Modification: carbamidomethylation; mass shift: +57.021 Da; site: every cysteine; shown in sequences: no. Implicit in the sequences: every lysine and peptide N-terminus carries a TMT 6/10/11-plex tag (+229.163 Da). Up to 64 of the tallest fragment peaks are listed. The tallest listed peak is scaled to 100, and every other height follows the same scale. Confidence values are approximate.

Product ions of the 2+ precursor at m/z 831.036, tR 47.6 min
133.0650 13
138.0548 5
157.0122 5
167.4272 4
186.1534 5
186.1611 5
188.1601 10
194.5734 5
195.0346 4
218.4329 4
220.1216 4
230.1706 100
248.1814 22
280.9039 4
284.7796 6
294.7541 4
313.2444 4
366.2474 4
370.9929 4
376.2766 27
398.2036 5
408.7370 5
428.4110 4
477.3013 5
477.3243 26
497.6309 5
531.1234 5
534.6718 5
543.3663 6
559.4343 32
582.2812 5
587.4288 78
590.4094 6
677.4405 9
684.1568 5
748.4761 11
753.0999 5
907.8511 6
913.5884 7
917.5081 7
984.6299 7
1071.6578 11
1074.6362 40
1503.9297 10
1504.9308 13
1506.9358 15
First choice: KPTQASITK
Probability: 0.99
Not ruled out: nothing close
PTMs: only the fixed ones
Chemical formula: C66[13C]12H136N15[15N]3O20
Monoisotopic mass: 1660.0492 Da
Organism: Mus musculus
Neutral mass: 1660.057 Da
Stretches of unproven order: P2-Q4
Identified fragments:
133.0650 13 unassigned
138.0548 5 unassigned
157.0122 5 unassigned
167.4272 4 unassigned
186.1534 5 unassigned
186.1611 5 unassigned
188.1601 10 unassigned
194.5734 5 unassigned
195.0346 4 unassigned
218.4329 4 unassigned
220.1216 4 unassigned
230.1706 100 cleaved tag
248.1814 22 unassigned
280.9039 4 unassigned
284.7796 6 unassigned
294.7541 4 unassigned
313.2444 4 unassigned
366.2474 4 unassigned
370.9929 4 unassigned
376.2766 27 y1+
398.2036 5 internal-PTQA
408.7370 5 unassigned
428.4110 4 unassigned
477.3013 5 unassigned
477.3243 26 y2+
497.6309 5 unassigned
531.1234 5 unassigned
534.6718 5 unassigned
543.3663 6 unassigned
559.4343 32 a1+
582.2812 5 unassigned
587.4288 78 b1+
590.4094 6 y3+
677.4405 9 y4+
684.1568 5 unassigned
748.4761 11 y5+
753.0999 5 unassigned
907.8511 6 unassigned
913.5884 7 b4+
917.5081 7 unassigned
984.6299 7 b5+
1071.6578 11 b6+
1074.6362 40 y8+
1503.9297 10 unassigned
1504.9308 13 unassigned
1506.9358 15 unassigned

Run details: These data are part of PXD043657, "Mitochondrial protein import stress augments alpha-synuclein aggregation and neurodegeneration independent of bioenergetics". Sample organism: Mus musculus. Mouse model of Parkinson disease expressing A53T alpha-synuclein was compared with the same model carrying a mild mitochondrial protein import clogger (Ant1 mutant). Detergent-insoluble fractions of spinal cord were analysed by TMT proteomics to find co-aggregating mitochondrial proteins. Experimental condition: material: spinal cord, Triton X-100 insoluble fraction; extract: 0.5% Triton X-100 insoluble fraction. Protein cleavage by trypsin. The measurements were made on Orbitrap Fusion Lumos.